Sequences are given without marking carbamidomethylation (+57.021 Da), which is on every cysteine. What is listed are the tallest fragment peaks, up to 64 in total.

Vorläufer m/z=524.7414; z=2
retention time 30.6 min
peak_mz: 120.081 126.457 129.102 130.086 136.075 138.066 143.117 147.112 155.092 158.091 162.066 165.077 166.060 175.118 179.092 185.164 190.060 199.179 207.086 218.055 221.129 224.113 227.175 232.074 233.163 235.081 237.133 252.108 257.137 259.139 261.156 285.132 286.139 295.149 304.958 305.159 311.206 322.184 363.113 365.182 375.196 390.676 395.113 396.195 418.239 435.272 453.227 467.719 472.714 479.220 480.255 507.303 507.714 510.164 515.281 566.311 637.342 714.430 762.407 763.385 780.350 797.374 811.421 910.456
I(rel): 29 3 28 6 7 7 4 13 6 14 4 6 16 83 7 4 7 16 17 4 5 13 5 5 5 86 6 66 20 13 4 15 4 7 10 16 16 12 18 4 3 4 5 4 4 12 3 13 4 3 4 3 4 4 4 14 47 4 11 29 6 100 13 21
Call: NHCAMIFR, probability 0.99
Modifications: only the fixed ones; Formula: C44H69N15O11S2; Mass error: -5.7 ppm; Cleavages seen: 7 of 7; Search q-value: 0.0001; Species: Mus musculus; Precursor neutral mass: 1047.468 Da; Order not shown by the fragments: none
Peak labels: 175.12 y1, 322.18 y2, 435.27 y3, 566.31 y4, 637.34 y5, 797.37 y6, 467.72 y7++, 252.11 b2, 158.09 y1-NH3, 305.16 y2-NH3, 418.24 y3-NH3, 780.35 y6-NH3, 390.68 y6-NH3++, 235.08 b2-NH3, 395.11 b3-NH3, 224.11 a2, 232.07 int(CA), 233.16 int(IF-CO), 261.16 int(IF), 363.11 int(CAM), 120.08 immonium F

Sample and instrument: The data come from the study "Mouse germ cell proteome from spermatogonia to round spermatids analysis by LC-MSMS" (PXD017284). Taxon: Mus musculus. The enzyme used for digestion was trypsin. Spectra from Q Exactive HF, fragmentation method HCD.